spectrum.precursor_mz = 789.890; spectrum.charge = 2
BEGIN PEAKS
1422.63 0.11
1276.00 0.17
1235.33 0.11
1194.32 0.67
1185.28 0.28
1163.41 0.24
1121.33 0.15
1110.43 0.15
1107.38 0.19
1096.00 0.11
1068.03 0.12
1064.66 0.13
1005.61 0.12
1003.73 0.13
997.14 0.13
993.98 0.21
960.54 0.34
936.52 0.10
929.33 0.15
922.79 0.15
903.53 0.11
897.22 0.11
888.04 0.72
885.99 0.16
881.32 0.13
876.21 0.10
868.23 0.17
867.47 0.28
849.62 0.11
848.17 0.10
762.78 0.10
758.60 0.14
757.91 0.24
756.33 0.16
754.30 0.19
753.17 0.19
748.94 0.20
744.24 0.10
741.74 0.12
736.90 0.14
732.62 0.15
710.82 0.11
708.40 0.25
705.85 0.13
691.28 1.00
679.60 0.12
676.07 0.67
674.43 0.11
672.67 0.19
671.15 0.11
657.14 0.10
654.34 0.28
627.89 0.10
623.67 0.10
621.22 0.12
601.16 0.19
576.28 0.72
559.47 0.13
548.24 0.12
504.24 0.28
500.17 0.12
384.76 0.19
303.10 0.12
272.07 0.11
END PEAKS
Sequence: [Carbamidomethyl]-VDISM[Oxidation]GLVDC[Carbamidomethyl]IQR (probable)
Modified residues: carbamidomethylation on the N-terminus, oxidation on M5 and carbamidomethylation on C10 | Chemical formula: C64H111N19O23S2 | Calculated monoisotopic mass: 1577.7542 Da | Explained intensity: 43% | Bond coverage: 10 of 12 | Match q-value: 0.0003 | Source protein: Carnitine O-palmitoyltransferase 1, muscle isoform (Cpt1b, Q924X2) | Organism: Mus musculus | Order not shown by the fragments: L7-V8, Q12-R13
Peak annotations: 691.28: y5, 888.04: b8, 576.28: y4, 676.07: b6, 1194.32: y10, 960.54: y8, 654.34: y11++, 1163.41: b10, 1107.38: y9, 601.16: b5-H2O, 303.10: y2, 903.53: y7, 272.07: b2, 1422.63: y12

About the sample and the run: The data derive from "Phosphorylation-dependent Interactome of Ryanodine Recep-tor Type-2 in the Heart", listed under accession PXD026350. Origin (species): Mus musculus. Recorded for this sample: material: heart ventricle lysate. The protease used was trypsin. Data were collected with CID fragmentation on LTQ Orbitrap Discovery. MS2 resolution: low (0.5 m/z tolerance).